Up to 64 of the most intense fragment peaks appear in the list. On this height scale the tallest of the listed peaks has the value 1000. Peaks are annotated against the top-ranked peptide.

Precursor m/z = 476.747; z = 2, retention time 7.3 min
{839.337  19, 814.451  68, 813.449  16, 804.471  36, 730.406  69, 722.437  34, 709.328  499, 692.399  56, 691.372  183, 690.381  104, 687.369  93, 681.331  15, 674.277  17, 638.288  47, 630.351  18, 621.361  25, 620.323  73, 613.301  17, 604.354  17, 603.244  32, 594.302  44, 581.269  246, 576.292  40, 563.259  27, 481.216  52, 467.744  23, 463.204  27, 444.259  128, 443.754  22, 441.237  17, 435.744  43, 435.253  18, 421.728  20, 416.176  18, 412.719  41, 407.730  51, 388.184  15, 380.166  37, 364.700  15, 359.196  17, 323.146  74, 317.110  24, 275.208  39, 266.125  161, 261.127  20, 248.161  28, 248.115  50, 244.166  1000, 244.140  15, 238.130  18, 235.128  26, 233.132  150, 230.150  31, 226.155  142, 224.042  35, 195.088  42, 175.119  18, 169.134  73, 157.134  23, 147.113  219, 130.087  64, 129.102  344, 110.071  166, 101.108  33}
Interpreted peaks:
m/z 101.108: imm(K)
m/z 110.071: imm(H)
m/z 129.102: y1-H2O
m/z 130.087: y1-NH3
m/z 147.113: y1
m/z 195.088: int(GH)
m/z 226.155: y2-H2O
m/z 238.130: a3
m/z 244.166: y2
m/z 248.115: b3-H2O
m/z 266.125: b3
m/z 323.146: b4
m/z 359.196: y3
m/z 380.166: b5
m/z 412.719: y8²⁺
m/z 463.204: b6-H2O
m/z 467.744: precursor-H2O²⁺
m/z 481.216: b6
m/z 576.292: b7-H2O
m/z 594.302: b7
m/z 630.351: y6
m/z 681.331: a8
m/z 687.369: y7
m/z 709.328: b8
Suggested sequence: AGHGGTLDPK, probability 99%
Calculated mass: 951.4774 Da
Matched intensity: 63%
Bond coverage: 8 of 9
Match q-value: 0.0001
Organism: Methanococcus maripaludis

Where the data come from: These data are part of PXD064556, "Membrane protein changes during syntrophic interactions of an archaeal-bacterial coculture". Organisms in this study: Nitratidesulfovibrio vulgaris str. Hildenborough and Methanococcus maripaludis S2. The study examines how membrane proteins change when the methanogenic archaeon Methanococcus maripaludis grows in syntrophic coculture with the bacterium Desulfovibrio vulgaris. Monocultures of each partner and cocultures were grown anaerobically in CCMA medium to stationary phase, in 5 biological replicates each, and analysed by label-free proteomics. Digestion of the proteins employed trypsin. MS instrument: Orbitrap Exploris 480 | fragmentation: HCD.